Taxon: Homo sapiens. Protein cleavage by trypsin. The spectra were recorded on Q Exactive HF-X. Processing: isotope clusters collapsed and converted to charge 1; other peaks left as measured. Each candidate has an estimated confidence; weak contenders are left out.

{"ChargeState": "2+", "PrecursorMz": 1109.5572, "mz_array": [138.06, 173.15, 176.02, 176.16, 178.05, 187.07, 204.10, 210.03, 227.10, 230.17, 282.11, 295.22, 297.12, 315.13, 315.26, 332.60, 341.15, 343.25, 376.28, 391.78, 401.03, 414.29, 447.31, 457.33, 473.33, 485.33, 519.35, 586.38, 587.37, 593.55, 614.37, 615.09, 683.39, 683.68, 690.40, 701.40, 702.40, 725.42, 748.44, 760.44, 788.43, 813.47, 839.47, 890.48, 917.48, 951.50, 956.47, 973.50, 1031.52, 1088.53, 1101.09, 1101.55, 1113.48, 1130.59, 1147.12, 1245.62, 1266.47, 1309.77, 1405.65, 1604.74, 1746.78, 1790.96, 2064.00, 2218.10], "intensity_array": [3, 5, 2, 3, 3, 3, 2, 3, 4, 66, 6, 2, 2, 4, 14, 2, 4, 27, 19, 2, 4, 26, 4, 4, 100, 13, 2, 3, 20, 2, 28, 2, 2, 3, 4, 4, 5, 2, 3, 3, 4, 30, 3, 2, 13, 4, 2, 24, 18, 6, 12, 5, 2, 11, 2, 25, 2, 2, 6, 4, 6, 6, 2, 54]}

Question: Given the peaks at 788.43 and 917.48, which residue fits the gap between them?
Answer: The interval measures 129.05 and matches glutamate (E), residue mass 129.04.

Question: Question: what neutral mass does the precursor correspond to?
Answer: With 1.00728 as the proton mass, (m/z − 1.00728) × 2 = 2217.100 Da.

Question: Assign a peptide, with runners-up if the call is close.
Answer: [+229.1629]-IAAESSENVDC[+57.0215]PENPK[+229.1629], 99%

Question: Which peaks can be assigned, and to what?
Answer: y2 = 473.33; cleaved tag = 230.17; precursor = 2218.10; y5 = 813.47; b4 = 614.37; b1 = 343.25; b2 = 414.29; b10 = 1245.62; y6 = 973.50; y3 = 587.37; y1 = 376.28; b8 = 1031.52; a1 = 315.26; b3 = 485.33; b7 = 917.48; b9 = 1130.59; b11 = 1405.65; y7 = 1088.53; b5 = 701.40; b6 = 788.43; int(PEN) = 341.15; y12 = 1604.74; a3 = 457.33; int(PE) = 227.10; a4 = 586.38; a6 = 760.44; y6-NH3 = 956.47; b5-H2O = 683.39